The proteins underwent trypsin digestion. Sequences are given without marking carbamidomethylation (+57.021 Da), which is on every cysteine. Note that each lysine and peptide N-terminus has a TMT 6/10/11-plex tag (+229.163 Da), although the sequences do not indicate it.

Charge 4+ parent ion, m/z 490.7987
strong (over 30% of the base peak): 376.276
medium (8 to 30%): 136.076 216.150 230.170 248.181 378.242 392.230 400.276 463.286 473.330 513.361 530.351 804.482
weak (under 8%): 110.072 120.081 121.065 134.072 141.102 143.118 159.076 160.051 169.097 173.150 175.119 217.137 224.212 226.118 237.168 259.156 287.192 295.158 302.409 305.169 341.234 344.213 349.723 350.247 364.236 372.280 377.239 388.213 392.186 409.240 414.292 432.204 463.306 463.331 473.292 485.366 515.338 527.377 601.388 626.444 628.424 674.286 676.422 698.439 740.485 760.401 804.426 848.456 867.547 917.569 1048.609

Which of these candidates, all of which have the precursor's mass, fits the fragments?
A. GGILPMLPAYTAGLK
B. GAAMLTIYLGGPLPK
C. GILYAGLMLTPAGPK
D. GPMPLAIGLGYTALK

C, peptide GILYAGLMLTPAGPK. Count of matched b and y ions: 3 for A, 5 for B, 14 for C and 2 for D.

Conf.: very high, 99%
Peaks accounted for: 376.276 y1; 230.170 intact tag; 513.361 b3; 136.076 immonium Y; 400.276 b2; 530.351 y3; 804.482 b6; 473.330 y2; 237.168 y2(2+); 601.388 y4; 676.422 b4; 698.439 y5; 917.569 b7; 287.192 b1; 169.097 PA internal; 349.723 y5(2+); 372.280 a2; 141.102 PA-CO internal; 226.118 PAG internal; 485.366 a3; 1048.609 b8